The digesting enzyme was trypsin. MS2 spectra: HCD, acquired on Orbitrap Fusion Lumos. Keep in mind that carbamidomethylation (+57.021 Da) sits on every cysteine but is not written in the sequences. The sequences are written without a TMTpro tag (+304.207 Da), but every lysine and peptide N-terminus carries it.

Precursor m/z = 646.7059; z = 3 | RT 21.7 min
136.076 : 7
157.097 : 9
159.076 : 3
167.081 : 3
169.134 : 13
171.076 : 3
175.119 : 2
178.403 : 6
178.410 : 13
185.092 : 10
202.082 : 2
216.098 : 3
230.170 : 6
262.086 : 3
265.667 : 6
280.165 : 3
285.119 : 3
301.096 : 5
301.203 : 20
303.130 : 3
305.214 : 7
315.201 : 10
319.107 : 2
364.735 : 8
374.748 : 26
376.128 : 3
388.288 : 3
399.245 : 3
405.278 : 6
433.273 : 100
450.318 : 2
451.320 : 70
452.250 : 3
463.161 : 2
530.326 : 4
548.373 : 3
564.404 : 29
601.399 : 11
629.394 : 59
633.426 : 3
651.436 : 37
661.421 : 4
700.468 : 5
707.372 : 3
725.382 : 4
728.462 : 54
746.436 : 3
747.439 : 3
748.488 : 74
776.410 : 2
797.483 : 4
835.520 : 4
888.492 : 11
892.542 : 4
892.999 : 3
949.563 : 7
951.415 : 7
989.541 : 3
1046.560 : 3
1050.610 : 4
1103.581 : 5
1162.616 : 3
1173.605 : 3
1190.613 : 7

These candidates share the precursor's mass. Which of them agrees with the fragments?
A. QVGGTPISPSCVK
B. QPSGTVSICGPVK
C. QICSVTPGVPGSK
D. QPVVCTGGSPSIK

Pick D, QPVVCTGGSPSIK. Per candidate, the matched b and y ions number 3 for A, 3 for B, 2 for C and 18 for D.

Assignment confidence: confident, 99%
Interpreted peaks:
433.273,b1
748.488,y4
451.320,y1
629.394,b3
728.462,b4
651.436,y3
564.404,y2
374.748,y4(2+)
888.492,b5
601.399,a3
185.092,int(SP)
157.097,int(SP-CO)
1190.613,b9
949.563,y7
305.214,whole tag
405.278,a1
700.468,a4
1103.581,b8
301.096,int(CTG-H2O)
892.542,y6
530.326,b2
835.520,y5
1050.610,y8
167.081,int(SP-H2O)
1162.616,a9
216.098,int(TGG)
159.076,int(TG)
262.086,int(CT)
633.426,y3-H2O
376.128,int(CTGG)
1046.560,b7
303.130,int(TGGS)
989.541,b6
319.107,int(CTG)
202.082,int(GGS)